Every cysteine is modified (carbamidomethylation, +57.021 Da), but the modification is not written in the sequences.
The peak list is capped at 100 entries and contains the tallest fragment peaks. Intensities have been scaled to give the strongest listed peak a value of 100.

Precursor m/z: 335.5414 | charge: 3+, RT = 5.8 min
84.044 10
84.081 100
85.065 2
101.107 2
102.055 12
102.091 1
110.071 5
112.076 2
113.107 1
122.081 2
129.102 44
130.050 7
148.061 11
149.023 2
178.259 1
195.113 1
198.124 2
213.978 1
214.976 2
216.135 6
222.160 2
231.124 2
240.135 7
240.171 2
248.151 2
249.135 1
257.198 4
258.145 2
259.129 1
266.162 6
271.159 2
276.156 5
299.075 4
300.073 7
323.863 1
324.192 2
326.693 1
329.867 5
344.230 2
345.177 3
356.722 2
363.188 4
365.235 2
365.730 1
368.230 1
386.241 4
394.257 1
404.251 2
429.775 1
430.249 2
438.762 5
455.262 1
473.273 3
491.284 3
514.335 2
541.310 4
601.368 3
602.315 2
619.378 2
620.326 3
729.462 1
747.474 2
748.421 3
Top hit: KKEKSKKE [65%] / KKEKSKEK [15%] / KKKEKSKE [10%]
The evidence is split between these peptides.
Peak assignments (first sequence): imm(K-NH3) 84.081, b2²⁺ 129.102, imm(E) 102.055, y1 148.061, imm(E-H2O) 84.044, y1-H2O 130.050, y2 276.156, y7²⁺ 438.762, parent-NH3³⁺ 329.867, b2 257.198, b3 386.241, y6 748.421, b5 601.368, y4 491.284, y4-H2O 473.273, internal EKS 345.177, y7-NH3²⁺ 430.249, b4 514.335, a1 101.107, y3 404.251, b2-NH3 240.171, b6²⁺ 365.235, b6-NH3²⁺ 356.722, y5 619.378, internal KSK 344.230, y2-H2O 258.145, b3-H2O 368.230, b6 729.462, y2-NH3 259.129

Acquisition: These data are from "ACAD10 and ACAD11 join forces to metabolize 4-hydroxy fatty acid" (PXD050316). Taxonomy: Homo sapiens. Recorded for this sample: material: cell lysate affinity pull-down; extract: anti-HA pull-down. Digestion enzyme: Glu-C. Instrument: Orbitrap Fusion Lumos (fragmentation by HCD).